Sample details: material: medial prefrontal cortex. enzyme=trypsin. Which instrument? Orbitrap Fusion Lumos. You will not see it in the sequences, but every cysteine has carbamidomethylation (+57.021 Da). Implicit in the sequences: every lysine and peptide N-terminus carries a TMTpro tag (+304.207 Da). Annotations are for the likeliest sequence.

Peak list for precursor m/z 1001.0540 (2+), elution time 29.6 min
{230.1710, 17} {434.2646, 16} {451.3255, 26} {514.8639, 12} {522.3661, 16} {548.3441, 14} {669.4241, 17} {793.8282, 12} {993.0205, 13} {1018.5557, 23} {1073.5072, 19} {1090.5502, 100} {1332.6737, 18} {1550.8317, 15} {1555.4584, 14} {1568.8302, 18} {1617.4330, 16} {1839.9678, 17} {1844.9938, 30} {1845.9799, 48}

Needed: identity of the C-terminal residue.
Lysine, symbol K.

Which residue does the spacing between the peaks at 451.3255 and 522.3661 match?
The step is 71.0406; alanine (A) has residue mass 71.0371 and matches it.

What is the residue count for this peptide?
A total of 11 residues.

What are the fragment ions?
451.33 -> y1 +K | 522.37 -> y2 +A | 669.42 -> y3 +F | 434.26 -> b1 +E | 1090.55 -> b6 | 1332.67 -> b8 +LE | 1550.83 -> y10-NH3 | 1073.51 -> b6-NH3

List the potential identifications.
  EREQQDLEFAK, probability 99%